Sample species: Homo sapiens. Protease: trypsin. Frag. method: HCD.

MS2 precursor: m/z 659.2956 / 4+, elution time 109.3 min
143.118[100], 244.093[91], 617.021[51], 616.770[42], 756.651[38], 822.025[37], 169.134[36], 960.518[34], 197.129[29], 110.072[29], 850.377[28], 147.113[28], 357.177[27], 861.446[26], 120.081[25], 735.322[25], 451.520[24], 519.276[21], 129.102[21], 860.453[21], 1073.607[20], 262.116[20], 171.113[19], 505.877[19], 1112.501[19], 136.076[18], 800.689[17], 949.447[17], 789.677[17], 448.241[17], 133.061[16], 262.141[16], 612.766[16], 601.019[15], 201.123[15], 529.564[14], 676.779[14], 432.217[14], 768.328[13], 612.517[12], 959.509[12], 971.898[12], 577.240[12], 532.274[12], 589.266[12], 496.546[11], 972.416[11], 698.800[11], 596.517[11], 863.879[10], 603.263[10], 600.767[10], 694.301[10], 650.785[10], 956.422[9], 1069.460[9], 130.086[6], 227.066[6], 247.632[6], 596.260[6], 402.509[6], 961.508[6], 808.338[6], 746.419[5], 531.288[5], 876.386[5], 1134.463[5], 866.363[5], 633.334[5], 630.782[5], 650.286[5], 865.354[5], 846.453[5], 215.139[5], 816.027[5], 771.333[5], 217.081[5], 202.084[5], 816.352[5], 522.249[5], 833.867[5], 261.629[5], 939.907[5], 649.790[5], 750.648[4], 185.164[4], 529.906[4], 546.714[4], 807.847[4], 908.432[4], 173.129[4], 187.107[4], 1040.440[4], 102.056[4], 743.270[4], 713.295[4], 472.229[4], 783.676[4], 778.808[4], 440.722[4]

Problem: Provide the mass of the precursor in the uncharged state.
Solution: Result 2633.153 Da; calc: (m/z − 1.00728) × 4.

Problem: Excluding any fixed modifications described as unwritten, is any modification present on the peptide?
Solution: Yes, the peptide has carbamidomethylation on C12 and oxidation on M14.

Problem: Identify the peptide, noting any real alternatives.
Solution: GIPVMGHSEGIC[Carbamidomethyl]HM[Oxidation]YVDSEASVDK (near certain)

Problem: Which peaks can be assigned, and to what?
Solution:
143.118  a(2)
617.021  y(22)(4+)+i
616.770  y(22)(4+)
756.651  y(20)(3+)
822.025  y(22)(3+)
110.072  Imm-H
850.377  y(8)
147.113  y(1)
519.276  y(5)
129.102  y(1)-18
171.113  b(2)
1112.501  y(10)
136.076  Imm-Y
949.447  y(9)
789.677  y(21)(3+)
448.241  y(4)
262.141  y(2)
971.898  y(17)(2+)
698.800  y(12)(2+)
863.879  y(15)(2+)
130.086  y(1)-17
1134.463  y(20)(2+)
522.249  internal PVMGH
939.907  y(17)-64(2+)
908.432  b(9)
1040.440  y(18)(2+)
102.056  Imm-E
778.808  y(13)(2+)
Apparently also in the isolation window: DQIVDLTVGNNK (2+, m/z 658.35): b(2) 244.093, b(3) 357.177, y(4) 432.217, y(5) 531.288, y(9) 959.509